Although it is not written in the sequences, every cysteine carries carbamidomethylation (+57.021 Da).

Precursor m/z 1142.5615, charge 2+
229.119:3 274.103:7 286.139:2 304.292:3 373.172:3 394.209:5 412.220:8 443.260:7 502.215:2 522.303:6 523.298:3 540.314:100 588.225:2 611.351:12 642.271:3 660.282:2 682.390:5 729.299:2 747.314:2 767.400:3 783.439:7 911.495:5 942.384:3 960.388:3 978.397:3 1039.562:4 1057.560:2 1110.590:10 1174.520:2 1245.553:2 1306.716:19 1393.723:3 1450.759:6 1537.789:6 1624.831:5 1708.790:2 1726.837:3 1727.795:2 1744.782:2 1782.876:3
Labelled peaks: y5 (540.31), y13 (1306.72), y6 (611.35), y11 (1110.59), y4 (443.26), b3 (274.10), y8 (783.44), y15 (1450.76), y16 (1537.79), int(PPAQ) (394.21), y7 (682.39), y9 (911.50), y17 (1624.83), y10 (1039.56), b11-H2O (960.39), b4 (373.17), b7-H2O (642.27), int(EV) (229.12), b11 (978.40), b19 (1744.78), b7 (660.28), b5 (502.22), b8 (747.31), int(GEV) (286.14), b14 (1245.55), b8-H2O (729.30), b13 (1174.52)
Proposed peptides: {"SGEVEGTSSGSPVAQQTAAPPAQK": "99%"}
PTMs: none | Formula: C94H154N28O38 | Monoisotopic mass: 2283.0979 Da | Error: +4.6 ppm | Matched intensity: 84% | Cleavages seen: 15 of 23 | Protein: Uncharacterized protein (TGGT1_230940, S7V277) | Residues: 285-308 | Measured neutral mass: 2283.108 Da | Order not shown by the fragments: S1-E3, G6-T7, G10-S11, P12-V13, P21-K24

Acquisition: Derived from Toxoplasma gondii GT1. Recorded for this sample: material: tachyzoites. Cleaved with trypsin. The instrument used was Q Exactive.